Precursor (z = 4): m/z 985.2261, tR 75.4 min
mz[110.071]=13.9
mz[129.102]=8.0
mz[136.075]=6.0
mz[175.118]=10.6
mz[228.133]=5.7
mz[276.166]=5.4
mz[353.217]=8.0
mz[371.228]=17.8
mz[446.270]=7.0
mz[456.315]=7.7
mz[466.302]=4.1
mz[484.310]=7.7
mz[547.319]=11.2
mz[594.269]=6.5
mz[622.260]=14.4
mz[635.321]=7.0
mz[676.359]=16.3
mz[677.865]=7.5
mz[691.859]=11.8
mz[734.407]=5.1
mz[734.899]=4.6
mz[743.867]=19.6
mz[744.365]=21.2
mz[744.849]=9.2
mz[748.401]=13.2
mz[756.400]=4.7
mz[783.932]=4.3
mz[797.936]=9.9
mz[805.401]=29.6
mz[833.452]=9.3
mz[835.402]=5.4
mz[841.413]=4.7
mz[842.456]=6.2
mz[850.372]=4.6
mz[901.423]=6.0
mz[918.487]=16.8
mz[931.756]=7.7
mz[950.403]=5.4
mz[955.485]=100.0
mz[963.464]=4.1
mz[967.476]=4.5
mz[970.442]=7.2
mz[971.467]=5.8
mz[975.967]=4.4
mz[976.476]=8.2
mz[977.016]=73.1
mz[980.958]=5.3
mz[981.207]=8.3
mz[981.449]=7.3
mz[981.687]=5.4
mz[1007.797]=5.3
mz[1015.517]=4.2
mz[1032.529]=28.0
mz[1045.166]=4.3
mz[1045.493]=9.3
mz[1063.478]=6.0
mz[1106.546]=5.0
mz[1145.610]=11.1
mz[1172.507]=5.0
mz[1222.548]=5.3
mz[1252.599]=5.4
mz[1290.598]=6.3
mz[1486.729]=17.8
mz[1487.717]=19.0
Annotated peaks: 175.118 = y1 +R, 276.166 = y2 +T, 446.270 = y4 +GL, 547.319 = y5 +T, 676.359 = y6 +E, 805.401 = y7 +E, 918.487 = y8 +L, 1032.529 = y9 +N, 1145.610 = y10 +L, 1172.507 = y20²⁺, 622.260 = b5, 635.321 = b11²⁺, 691.859 = b12²⁺ +L, 748.401 = b13²⁺ +L, 797.936 = b14²⁺ +V, 833.452 = b15²⁺ +A, 1252.599 = b22²⁺, 835.402 = b22³⁺, 931.756 = b24³⁺ +C(+57.02)E, 1045.166 = b27³⁺ +LNL, 594.269 = a5, 980.958 = precursor-NH3⁴⁺, 228.133 = int VAG, 110.071 = Imm-H, 981.207 = precursor-NH3⁴⁺+i, 981.449 = precursor-NH3⁴⁺+2i, 1045.493 = b27³⁺+i
Assignment: (-17.03)-QMELHPDKPPILLVAGKDDM(+15.99)EM(+15.99)C(+57.02)ELNLEETGLTR
ID confidence: 90%
Next best: none
Elemental formula: C167H273N43O58S4
Error: +3.4 ppm
Intensity explained: 39%
Cleavages seen: 16 of 33
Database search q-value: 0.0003
Species: Homo sapiens
Measured neutral mass: 3936.875 Da

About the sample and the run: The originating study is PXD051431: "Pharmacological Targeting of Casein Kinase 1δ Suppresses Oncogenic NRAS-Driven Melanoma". The analysed material came from Homo sapiens. Sample details: material: cells; treatment: bait: FLAG-S-USP46; extract: tandem affinity purification (anti-FLAG then S-protein). The protein sample was treated with trypsin for digestion. Instrument used: Q Exactive. Fragmentation used: HCD.